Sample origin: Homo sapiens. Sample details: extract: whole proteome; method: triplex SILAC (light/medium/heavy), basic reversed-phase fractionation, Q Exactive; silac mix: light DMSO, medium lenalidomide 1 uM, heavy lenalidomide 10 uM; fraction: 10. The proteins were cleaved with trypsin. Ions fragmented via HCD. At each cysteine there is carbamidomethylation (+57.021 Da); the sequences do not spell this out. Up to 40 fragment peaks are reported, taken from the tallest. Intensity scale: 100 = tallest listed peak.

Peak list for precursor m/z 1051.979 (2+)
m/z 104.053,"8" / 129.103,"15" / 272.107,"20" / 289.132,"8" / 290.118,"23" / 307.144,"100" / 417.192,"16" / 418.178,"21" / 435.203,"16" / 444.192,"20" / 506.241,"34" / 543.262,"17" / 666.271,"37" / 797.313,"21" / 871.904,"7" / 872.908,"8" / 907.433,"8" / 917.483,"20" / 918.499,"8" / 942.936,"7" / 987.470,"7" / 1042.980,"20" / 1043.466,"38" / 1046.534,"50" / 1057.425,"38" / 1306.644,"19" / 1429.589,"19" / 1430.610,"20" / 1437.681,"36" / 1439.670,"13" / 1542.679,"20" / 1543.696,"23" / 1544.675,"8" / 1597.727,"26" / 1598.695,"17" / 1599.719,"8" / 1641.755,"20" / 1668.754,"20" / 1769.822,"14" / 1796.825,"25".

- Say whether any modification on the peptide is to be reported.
  No.

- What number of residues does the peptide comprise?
  The peptide is 18 residues long.

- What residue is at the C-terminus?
  Lysine, K.

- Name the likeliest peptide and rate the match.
  1. MSAATVLSREPYMCAQCK (prob. 99%)

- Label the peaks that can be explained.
  307.144 = y2+ | 435.203 = y3+ | 506.241 = y4+ | 666.271 = y5+ | 797.313 = y6+ | 1057.425 = y8+ | 1429.589 = y11+ | 1542.679 = y12+ | 1641.755 = y13+ | 871.904 = y14++ | 907.433 = y15++ | 942.936 = y16++ | 290.118 = b3+ | 917.483 = b9+ | 1046.534 = b10+ | 1306.644 = b12+ | 1437.681 = b13+ | 1597.727 = b14+ | 1668.754 = b15+ | 1796.825 = b16+ | 129.103 = y1-H2O+ | 289.132 = y2-H2O+ | 417.192 = y3-H2O+ | 418.178 = y3-NH3+ | 272.107 = b3-H2O+ | 444.192 = b5-H2O+ | 543.262 = b6-H2O+ | 1042.980 = precursor-H2O++ | 1043.466 = precursor-NH3++ | 104.053 = imm. M

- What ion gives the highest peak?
  The peak at m/z 307.144 comes from y2+, that is, the last 2 residues (CK), charge 1+.

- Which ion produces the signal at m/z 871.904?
  The ion at m/z 871.904 is y14++, corresponding to the last 14 residues (TVLSREPYMCAQCK), charge 2+.

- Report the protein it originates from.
  Transcriptional repressor p66-alpha (GATAD2A, Q86YP4), residues 404 to 421.